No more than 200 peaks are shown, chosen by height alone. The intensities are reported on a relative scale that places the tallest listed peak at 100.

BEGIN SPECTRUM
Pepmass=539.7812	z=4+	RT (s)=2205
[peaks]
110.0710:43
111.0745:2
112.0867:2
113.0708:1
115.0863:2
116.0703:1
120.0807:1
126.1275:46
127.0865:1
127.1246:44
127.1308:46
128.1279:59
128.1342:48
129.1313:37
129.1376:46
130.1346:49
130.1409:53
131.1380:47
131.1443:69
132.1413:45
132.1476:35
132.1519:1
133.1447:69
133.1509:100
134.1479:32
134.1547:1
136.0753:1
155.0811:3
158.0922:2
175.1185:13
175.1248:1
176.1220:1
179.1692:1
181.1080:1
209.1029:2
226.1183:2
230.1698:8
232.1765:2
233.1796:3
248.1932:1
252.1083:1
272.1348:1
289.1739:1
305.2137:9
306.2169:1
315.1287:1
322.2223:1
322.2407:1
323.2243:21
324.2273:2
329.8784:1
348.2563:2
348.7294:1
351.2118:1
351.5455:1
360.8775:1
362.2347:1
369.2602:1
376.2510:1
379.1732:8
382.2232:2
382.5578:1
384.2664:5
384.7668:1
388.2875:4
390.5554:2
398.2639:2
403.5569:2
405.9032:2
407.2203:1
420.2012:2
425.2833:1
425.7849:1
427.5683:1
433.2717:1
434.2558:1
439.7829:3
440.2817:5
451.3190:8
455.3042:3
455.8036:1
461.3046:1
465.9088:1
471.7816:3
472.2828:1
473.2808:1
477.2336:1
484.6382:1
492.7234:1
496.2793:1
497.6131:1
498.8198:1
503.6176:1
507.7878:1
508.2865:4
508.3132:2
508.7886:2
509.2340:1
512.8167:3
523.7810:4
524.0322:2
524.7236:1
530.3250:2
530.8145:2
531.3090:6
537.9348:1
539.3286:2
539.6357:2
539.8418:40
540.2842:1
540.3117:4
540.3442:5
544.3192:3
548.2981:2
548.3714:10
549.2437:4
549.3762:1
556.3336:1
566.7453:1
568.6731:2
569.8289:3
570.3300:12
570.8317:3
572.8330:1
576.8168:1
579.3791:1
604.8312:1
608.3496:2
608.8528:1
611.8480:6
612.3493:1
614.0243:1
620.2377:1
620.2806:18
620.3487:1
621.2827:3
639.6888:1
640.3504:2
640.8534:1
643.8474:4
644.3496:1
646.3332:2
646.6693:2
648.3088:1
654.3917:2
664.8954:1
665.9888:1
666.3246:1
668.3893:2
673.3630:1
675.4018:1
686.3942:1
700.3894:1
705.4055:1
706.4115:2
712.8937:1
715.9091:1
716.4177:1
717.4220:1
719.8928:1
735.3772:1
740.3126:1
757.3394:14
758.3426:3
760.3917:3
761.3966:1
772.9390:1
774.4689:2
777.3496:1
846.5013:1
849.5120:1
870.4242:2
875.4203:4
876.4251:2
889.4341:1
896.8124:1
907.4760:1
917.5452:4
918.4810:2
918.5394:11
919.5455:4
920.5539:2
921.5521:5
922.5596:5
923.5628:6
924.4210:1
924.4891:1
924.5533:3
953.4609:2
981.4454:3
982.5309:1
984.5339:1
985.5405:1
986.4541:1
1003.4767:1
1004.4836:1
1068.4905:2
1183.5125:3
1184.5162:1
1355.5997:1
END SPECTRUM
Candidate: [+304.2071]-K[+304.2071]TAN[+0.9840]DM[+15.9949]IHAENMR, almost certain, 98%
Modifications: a TMTpro tag on the N-terminus, a TMTpro tag on K1, deamidation on N4 and oxidation on M6
Chemical formula: C77[13C]14H152N22[15N]4O29S2
Theoretical neutral mass: 2155.1011 Da
Precursor error: -2.5 ppm
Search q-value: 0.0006
Protein: Moesin (MSN, P26038)
Residues: 538-550
Order not shown by the fragments: T2-A3, N11-M12
Labelled peaks: 133.15 reporter, 131.14 reporter, 133.14 reporter, 128.13 reporter, 130.14 reporter, 130.13 reporter, 128.13 reporter, 131.14 reporter, 126.13 reporter, 129.14 reporter, 127.13 reporter, 132.14 reporter, 127.12 reporter, 110.07 Imm-H, 129.13 reporter, 132.15 reporter, 134.15 reporter, 620.28 y(5), 757.34 y(6), 175.12 y(1), 570.33 b(5)++, 305.21 whole tag, 379.17 y(6)++, 549.24 y(4), 643.85 b(6)++, 523.78 precursor-CH4SO++++, 758.34 y(6) 13C, 621.28 y(5) 13C, 570.83 b(5)++ 13C, 455.30 b(3)++, 512.82 b(4)++, 1183.51 y(10)-CH4SO, 420.20 y(3), 953.46 y(8)-CH4SO, 1068.49 y(9)-CH4SO, 870.42 y(7), 524.03 precursor-CH4SO++++ 13C, 111.07 Imm-H 13C, 112.09 Imm-R-NH3, 158.09 y(1)-NH3, 566.75 y(9)++, 740.31 y(6)-NH3, 369.26 b(1)++, 700.39 b(7)++, 134.15 reporter, 509.23 y(8)++, 1184.52 y(10)-CH4SO 13C, 644.35 b(6)++ 13C, 1355.60 y(12)-CH4SO, 477.23 y(8)-CH4SO++, 176.12 y(1) 13C, 455.80 b(3)++ 13C, 132.15 reporter, 306.22 whole tag 13C, 315.13 internal-AEN

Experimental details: The analysed material came from Homo sapiens. Peptides were produced with trypsin as the protease. Mass spectrometer Orbitrap Exploris 480, fragmentation HCD.